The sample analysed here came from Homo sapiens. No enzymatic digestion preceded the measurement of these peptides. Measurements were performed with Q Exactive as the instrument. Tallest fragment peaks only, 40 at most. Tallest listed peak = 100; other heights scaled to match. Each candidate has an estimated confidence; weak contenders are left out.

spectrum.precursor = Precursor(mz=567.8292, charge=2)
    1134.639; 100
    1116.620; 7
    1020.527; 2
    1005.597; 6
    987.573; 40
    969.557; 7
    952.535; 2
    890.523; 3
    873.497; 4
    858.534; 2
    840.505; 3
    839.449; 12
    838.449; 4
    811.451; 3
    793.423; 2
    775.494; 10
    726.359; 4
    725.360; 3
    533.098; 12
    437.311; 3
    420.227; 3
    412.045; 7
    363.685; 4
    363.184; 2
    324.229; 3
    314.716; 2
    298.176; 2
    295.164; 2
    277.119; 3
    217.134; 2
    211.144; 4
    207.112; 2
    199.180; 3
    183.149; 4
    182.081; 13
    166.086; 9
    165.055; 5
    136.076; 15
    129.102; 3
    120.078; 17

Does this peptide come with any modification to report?
The answer is no.

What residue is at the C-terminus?
It is phenylalanine (F).

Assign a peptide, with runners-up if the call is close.
#1 FPDAIRLRF [almost certain]

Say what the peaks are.
  1134.64 p
  987.57 y8
  775.49 y6
  166.09 y1
  969.56 b8
  873.50 y7-NH3
  890.52 y7
  217.13 a2
  952.54 b8-NH3

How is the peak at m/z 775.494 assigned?
Ion: y6. m/z: 775.494. Corresponds to the last 6 residues (AIRLRF), charge 1+.

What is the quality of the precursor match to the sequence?
theoretical_mz=567.8246; error=+8.2 ppm.

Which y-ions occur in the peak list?
y1, y6, y7 and y8.

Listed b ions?
b8.